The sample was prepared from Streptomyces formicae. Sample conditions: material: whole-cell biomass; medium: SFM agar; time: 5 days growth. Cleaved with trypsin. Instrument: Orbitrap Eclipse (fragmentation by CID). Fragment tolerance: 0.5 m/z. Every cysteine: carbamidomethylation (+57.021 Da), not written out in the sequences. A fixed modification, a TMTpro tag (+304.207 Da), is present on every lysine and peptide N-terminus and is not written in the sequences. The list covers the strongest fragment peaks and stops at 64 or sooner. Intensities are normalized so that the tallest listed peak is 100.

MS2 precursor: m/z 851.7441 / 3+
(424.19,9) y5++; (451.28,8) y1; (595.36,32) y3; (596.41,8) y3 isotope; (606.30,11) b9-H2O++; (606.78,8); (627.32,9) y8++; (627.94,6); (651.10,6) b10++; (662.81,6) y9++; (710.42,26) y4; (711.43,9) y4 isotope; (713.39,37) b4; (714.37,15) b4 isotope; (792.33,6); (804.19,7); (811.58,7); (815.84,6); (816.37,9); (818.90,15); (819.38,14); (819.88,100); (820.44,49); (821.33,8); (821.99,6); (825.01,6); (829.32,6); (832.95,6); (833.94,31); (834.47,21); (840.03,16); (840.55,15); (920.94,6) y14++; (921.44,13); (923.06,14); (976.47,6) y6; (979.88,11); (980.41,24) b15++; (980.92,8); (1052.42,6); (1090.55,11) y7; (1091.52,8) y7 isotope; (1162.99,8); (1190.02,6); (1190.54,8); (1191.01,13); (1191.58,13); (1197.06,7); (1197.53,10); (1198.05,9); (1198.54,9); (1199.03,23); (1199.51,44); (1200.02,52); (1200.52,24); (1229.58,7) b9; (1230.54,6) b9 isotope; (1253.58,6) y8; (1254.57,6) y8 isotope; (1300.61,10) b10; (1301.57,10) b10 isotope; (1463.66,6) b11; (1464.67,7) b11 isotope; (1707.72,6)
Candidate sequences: {"SGTYPCSTAAYNEHDGSK": 0.99}
PTMs: only the fixed ones; Elemental formula: C96[13C]14H167N25[15N]4O38S; Precursor mass error: +0.2 ppm; Matched intensity: 32%